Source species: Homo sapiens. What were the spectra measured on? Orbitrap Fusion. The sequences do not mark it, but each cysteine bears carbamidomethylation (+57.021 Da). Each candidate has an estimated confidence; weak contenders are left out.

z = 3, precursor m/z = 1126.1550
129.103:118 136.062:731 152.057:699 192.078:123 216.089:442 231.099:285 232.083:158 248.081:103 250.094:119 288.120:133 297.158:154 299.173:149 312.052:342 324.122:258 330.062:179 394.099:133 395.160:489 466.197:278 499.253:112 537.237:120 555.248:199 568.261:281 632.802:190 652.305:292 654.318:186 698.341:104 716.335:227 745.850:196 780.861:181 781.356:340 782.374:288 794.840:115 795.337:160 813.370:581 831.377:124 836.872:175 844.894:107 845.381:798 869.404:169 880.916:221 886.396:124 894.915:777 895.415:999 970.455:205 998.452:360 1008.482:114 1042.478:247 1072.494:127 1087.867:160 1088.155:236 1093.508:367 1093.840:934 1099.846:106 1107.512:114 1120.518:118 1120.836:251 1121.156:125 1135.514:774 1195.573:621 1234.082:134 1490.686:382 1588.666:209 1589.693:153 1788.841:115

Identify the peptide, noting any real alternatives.
R(+10)SSEEVDGQHPAQEEVPES(ph)PQTSGPEAENR(+10)
Certainty: 0.99
Alternative assignments: none

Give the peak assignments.
297.158: internal PAQ
299.173: y2
394.099: internal PES(ph)
499.253: y4
555.248: internal PAQEE
568.261: b10++
632.802: y12-H3PO4++
652.305: b12++
654.318: internal PAQEEV
698.341: b6
716.335: b13++
745.850: y14-H3PO4++
780.861: b14++
781.356: b14++ 13C
782.374: y7
794.840: y14++
795.337: y14++ 13C
813.370: b7
836.872: b15-NH3++
845.381: b15++
869.404: y8
886.396: b16-NH3++
894.915: b16++
895.415: b16++ 13C
970.455: y9
998.452: b9
1042.478: b19-H3PO4++
1072.494: y20-H3PO4++
1093.508: p-H3PO4+++
1093.840: p-H3PO4+++ 13C
1107.512: a10
1135.514: b10
1195.573: y11
1490.686: y14-H3PO4
1588.666: y14
1589.693: y14 13C